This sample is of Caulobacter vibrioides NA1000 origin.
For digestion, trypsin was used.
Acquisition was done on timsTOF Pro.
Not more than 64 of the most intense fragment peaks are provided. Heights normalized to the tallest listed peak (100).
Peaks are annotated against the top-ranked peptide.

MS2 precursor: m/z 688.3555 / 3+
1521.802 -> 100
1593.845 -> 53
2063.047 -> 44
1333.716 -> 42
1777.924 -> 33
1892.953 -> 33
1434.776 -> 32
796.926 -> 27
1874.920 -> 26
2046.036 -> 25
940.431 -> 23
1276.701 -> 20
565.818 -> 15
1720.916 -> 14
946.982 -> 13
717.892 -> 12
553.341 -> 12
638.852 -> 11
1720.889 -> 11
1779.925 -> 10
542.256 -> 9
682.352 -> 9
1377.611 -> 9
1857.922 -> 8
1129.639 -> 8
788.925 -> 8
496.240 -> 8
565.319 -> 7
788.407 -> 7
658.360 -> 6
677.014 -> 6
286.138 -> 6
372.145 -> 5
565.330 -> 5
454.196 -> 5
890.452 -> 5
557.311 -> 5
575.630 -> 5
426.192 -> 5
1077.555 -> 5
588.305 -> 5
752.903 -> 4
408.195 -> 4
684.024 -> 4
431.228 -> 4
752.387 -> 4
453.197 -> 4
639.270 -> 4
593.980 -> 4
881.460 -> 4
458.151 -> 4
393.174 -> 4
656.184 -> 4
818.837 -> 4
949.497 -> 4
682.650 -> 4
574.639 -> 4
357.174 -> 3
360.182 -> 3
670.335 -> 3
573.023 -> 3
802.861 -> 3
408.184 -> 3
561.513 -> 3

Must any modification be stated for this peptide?
None.

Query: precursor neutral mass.
Subtract 1.00728 from the m/z and multiply the result by 3: 2062.045 Da.

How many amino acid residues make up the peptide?
It contains 20 residues.

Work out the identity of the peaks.
553.34	y5
1129.64	y10
565.32	y10(2+)
1276.70	y11
638.85	y11(2+)
1333.72	y12
1434.78	y13
717.89	y13(2+)
1521.80	y14
796.93	y15(2+)
1720.89	y16
1777.92	y17
1892.95	y18
946.98	y18(2+)
286.14	b3
542.26	b6
658.36	y12-H2O(2+)
752.39	y14-H2O(2+)
752.90	y14-NH3(2+)
788.41	y15-NH3(2+)
1874.92	y18-H2O
454.20	b5-NH3
682.35	parent-H2O(3+)
2063.05	parent
393.17	int(STGF)

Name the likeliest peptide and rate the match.
GLDGQASTGFPSTYKPLPAR
Reliability: 99%
Other possibilities: none found